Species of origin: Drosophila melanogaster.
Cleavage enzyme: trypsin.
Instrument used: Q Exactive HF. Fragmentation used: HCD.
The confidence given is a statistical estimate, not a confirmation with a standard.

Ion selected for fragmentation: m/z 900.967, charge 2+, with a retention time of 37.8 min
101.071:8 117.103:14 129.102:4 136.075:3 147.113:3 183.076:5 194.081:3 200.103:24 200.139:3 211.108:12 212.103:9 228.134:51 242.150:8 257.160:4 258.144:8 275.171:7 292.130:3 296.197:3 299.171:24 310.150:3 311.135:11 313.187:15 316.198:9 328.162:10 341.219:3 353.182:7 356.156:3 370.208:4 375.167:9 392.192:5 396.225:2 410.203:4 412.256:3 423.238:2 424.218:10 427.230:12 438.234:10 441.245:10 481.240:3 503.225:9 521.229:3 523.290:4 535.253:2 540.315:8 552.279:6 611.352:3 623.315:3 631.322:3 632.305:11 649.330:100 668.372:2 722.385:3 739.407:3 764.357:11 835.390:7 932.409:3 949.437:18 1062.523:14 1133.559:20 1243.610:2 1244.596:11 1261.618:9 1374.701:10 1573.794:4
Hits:
  VQAQLQALNADPNYQK [very strong, 99%]
Modified residues: none | Monoisotopic mass: 1799.9166 Da | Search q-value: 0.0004 | Species: Drosophila melanogaster | Precursor neutral mass: 1799.919 Da
Assignments:
101.071 8 imm Q
117.103 14 unassigned
129.102 4 y1-18
136.075 3 imm Y
147.113 3 y1
183.076 5 unassigned
194.081 3 unassigned
200.103 24 int(QA)
200.139 3 a2
211.108 12 b2-17
212.103 9 int(PN)
228.134 51 b2
242.150 8 int(QL)
257.160 4 y2-18
258.144 8 y2-17
275.171 7 y2
292.130 3 int(YQ)
296.197 3 unassigned
299.171 24 b3
310.150 3 unassigned
311.135 11 unassigned
313.187 15 int(AQL)
316.198 9 unassigned
328.162 10 int(QAQ)
341.219 3 unassigned
353.182 7 unassigned
356.156 3 unassigned
370.208 4 int(QLQ)
375.167 9 int(PNY)
392.192 5 unassigned
396.225 2 unassigned
410.203 4 b4-17
412.256 3 unassigned
423.238 2 unassigned
424.218 10 unassigned
427.230 12 b4
438.234 10 y3
441.245 10 int(QAQL)
481.240 3 unassigned
503.225 9 int(PNYQ)
521.229 3 unassigned
523.290 4 b5-17
535.253 2 y4-17
540.315 8 b5
552.279 6 y4
611.352 3 unassigned
623.315 3 unassigned
631.322 3 unassigned
632.305 11 y5-17
649.330 100 y5
668.372 2 b6
722.385 3 b7-17
739.407 3 b7
764.357 11 y6
835.390 7 y7
932.409 3 y8-17
949.437 18 y8
1062.523 14 y9
1133.559 20 y10
1243.610 2 y11-18
1244.596 11 y11-17
1261.618 9 y11
1374.701 10 y12
1573.794 4 y14